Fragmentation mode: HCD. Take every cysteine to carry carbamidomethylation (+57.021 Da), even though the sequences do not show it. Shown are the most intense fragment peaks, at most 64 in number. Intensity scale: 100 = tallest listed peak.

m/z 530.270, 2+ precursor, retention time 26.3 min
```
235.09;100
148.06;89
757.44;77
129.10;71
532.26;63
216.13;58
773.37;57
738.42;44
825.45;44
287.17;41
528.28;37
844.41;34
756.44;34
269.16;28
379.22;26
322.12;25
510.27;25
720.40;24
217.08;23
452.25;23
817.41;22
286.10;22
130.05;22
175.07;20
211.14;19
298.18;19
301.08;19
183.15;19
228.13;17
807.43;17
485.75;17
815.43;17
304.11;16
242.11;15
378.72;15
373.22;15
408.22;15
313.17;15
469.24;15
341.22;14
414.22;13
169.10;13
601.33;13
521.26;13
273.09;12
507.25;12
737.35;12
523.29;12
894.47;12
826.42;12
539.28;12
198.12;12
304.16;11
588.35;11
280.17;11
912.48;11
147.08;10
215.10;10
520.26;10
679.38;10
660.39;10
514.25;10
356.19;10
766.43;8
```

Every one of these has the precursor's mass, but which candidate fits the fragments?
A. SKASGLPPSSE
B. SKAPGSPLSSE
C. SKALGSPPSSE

SKAPGSPLSSE, choice B. Series b and y, matched ions: 10 for A, 13 for B and 10 for C.

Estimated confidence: confident
Annotated peaks:
  130.05 y1-H2O
  147.08 internal SS-CO
  148.06 y1
  169.10 internal AP
  175.07 internal SS
  183.15 internal PL-CO
  198.12 b2-H2O
  211.14 internal PL
  216.13 b2
  217.08 y2-H2O
  235.09 y2
  242.11 internal PGS
  269.16 b3-H2O
  280.17 internal SPL-H2O
  287.17 b3
  298.18 internal SPL
  304.11 y3-H2O
  304.16 b7-H2O++
  313.17 b7++
  322.12 y3
  452.25 internal PGSPL
  510.27 b6-H2O
  514.25 y5-H2O
  521.26 prec-H2O++
  528.28 b6
  532.26 y5
  539.28 internal PGSPLS
  720.40 b8-H2O
  738.42 b8
  773.37 y8
  807.43 b9-H2O
  825.45 b9
  844.41 y9
  894.47 b10-H2O
  912.48 b10